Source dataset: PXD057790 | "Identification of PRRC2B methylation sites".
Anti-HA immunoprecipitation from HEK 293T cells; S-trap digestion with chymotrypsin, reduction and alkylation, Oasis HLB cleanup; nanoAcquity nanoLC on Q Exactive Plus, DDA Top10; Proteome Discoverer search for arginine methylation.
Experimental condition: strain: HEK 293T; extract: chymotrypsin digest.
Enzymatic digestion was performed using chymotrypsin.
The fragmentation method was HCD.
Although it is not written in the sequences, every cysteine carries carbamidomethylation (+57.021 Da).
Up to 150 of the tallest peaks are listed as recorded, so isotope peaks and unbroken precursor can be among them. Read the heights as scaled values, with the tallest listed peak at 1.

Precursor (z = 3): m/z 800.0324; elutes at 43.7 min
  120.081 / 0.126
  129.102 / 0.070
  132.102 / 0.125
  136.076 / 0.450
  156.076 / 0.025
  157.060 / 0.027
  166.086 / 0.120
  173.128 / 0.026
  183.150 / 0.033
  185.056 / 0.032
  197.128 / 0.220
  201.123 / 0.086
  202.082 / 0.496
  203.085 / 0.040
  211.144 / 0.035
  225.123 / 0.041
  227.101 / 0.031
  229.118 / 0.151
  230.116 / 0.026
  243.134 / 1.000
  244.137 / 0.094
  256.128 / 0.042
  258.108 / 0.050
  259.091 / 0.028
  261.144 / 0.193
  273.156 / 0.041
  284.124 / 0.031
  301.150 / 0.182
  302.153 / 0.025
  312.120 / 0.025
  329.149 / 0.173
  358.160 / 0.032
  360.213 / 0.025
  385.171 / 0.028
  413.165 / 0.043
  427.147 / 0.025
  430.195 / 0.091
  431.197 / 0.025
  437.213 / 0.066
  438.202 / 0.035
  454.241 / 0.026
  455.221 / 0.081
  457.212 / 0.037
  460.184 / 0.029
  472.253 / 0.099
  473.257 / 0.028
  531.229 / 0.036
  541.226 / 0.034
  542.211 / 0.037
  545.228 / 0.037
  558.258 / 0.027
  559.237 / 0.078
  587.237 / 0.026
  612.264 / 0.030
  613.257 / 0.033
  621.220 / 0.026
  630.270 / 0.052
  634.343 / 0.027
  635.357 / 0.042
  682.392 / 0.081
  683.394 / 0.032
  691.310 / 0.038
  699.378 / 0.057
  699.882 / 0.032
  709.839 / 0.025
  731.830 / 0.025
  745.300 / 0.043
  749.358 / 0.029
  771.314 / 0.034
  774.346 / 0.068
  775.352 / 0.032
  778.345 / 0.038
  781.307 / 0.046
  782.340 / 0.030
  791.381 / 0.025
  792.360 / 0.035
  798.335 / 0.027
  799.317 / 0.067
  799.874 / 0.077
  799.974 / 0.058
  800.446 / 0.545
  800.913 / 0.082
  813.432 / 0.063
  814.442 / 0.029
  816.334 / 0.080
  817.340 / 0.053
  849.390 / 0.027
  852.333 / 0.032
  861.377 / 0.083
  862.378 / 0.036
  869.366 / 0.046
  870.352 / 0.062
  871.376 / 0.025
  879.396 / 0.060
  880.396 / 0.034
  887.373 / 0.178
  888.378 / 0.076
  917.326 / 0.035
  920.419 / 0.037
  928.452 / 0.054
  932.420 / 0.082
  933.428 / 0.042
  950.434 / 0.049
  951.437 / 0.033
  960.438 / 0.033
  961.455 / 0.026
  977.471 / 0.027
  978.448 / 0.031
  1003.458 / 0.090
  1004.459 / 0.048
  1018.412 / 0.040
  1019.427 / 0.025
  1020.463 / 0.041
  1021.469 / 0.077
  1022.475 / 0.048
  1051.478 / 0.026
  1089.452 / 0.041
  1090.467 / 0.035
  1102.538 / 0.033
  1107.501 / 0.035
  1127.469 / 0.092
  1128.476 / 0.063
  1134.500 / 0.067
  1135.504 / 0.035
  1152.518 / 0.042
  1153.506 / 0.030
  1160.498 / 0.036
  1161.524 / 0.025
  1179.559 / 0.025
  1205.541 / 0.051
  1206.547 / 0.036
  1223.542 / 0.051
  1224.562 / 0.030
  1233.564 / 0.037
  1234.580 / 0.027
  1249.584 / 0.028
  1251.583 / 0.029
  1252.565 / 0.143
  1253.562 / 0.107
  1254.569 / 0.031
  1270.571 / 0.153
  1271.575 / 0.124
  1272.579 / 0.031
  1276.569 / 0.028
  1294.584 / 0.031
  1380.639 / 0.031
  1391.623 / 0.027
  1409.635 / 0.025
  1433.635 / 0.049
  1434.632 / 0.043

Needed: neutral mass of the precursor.
2397.075 Da, from (m/z − 1.00728) × 3.

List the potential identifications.
SNVEEADAAMAASPHAVDGNTVEL
Estimated probability: 99%

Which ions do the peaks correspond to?
* 243.13 = y2-H2O
* 202.08 = b2
* 261.14 = y2
* 301.15 = b3
* 887.37 = b9
* 229.12 = int. VE
* 132.10 = y1
* 244.14 = y2-H2O isotope
* 430.20 = b4
* 201.12 = int. TV
* 816.33 = b8
* 559.24 = b5
* 888.38 = b9 isotope
* 870.35 = b9-NH3
* 817.34 = b8 isotope
* 630.27 = b6
* 258.11 = int. ADA
* 869.37 = b9-H2O
* 413.17 = b4-NH3
* 745.30 = b7
* 256.13 = int. ASP
* 1089.45 = b11
* 273.16 = a3
* 1018.41 = b10
* 203.09 = int. AM
* 542.21 = b5-NH3
* 1160.50 = b12
* 541.23 = b5-H2O
* 358.16 = int. VEE
* 185.06 = b2-NH3
* 284.12 = b3-NH3
* 612.26 = b6-H2O
* 259.09 = int. EE
* 173.13 = int. TV-CO
* 302.15 = b3 isotope
* 431.20 = b4 isotope
* 360.21 = y3